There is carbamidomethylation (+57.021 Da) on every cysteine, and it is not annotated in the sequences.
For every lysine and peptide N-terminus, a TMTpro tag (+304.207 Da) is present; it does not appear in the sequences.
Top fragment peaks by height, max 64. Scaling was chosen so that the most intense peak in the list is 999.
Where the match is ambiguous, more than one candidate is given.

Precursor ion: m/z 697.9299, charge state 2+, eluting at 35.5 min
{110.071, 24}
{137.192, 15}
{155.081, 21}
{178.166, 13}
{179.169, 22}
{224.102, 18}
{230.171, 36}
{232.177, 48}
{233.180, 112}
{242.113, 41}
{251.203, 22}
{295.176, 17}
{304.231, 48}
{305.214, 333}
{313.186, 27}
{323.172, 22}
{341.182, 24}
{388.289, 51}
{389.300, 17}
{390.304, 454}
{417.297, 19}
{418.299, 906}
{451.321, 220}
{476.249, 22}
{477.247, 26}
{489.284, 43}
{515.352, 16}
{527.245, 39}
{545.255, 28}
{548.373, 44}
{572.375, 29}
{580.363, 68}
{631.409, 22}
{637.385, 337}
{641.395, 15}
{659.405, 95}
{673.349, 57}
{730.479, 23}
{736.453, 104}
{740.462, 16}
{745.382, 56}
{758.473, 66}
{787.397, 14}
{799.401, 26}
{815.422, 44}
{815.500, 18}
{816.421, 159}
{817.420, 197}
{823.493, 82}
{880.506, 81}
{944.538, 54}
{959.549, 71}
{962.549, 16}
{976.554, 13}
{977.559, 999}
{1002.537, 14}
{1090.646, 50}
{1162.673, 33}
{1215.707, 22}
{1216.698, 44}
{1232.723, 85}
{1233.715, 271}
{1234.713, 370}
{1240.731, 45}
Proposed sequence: LPGSVGEK
How sure: 0.99
Runners-up: none
Modified residues: only the fixed ones
Elemental formula: C50[13C]14H109N11[15N]4O18
Theoretical neutral mass: 1393.8426 Da
Precursor error: +1.9 ppm
Explained intensity: 66%
Bond coverage: 7 of 7
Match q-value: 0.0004
Order taken from the database: none
Peaks accounted for:
ion	m/z
y7	977.559
b1	418.299
a1	390.304
y3	637.385
whole tag	305.214
y1	451.321
y4	736.453
b4	659.405
y5	823.493
y6	880.506
y7-H2O	959.549
y2	580.363
b5	758.473
b7	944.538
y7 2+	489.284
internal PGS	242.113
internal PGSVGE	527.245
b3	572.375
internal PGSV	341.182
a5	730.479
a4	631.409
internal PG	155.081
internal PGS-H2O	224.102
b6	815.500
b2	515.352
b5-H2O	740.462
b4-H2O	641.395

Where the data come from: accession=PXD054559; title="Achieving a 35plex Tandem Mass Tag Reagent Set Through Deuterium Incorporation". Source species: Homo sapiens. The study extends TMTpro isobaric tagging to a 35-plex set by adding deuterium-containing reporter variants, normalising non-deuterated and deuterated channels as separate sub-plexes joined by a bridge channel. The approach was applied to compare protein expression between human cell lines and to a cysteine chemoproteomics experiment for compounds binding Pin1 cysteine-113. The sample: material: cells. Enzymatic digestion was performed using trypsin. Fragmented using HCD.